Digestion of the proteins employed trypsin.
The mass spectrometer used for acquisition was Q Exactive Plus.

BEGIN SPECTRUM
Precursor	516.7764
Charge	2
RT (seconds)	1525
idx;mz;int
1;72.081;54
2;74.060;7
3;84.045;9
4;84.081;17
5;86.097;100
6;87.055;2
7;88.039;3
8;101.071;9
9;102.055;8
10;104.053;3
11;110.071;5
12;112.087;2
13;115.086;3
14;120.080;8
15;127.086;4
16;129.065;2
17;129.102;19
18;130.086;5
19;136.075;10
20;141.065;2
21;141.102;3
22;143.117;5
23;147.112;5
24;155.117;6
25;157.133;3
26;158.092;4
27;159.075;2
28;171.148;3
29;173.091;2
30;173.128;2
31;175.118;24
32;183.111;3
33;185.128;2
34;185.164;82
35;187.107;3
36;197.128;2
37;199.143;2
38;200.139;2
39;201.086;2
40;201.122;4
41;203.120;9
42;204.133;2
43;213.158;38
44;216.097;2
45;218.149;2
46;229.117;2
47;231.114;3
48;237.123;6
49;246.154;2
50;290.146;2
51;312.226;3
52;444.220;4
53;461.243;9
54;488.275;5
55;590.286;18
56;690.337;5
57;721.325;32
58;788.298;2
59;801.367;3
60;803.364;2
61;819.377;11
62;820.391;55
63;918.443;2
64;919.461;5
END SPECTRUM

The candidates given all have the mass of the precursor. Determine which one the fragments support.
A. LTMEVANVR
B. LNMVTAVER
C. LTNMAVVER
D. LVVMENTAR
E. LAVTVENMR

D fits best. Totals of matched b and y ions: 2 for A, 2 for B, 2 for C, 9 for D and 3 for E.

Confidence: highly likely, 90%
Assignments: 175.118 [y1 +R], 246.154 [y2 +A], 461.243 [y4 +NT], 590.286 [y5 +E], 721.325 [y6 +M], 820.391 [y7 +V], 919.461 [y8 +V], 213.158 [b2 +LV], 312.226 [b3 +V], 158.092 [y1-NH3], 444.220 [y4-NH3], 803.364 [y7-NH3], 185.164 [a2], 171.148 [internal-VV-CO], 173.091 [internal-TA], 199.143 [internal-VV], 203.120 [internal-VM-CO], 216.097 [internal-NT], 231.114 [internal-VM], 72.081 [immonium V], 74.060 [immonium T], 84.045 [immonium E-H2O], 86.097 [immonium L/I], 87.055 [immonium N], 102.055 [immonium E], 104.053 [immonium M], 112.087 [immonium R-NH3]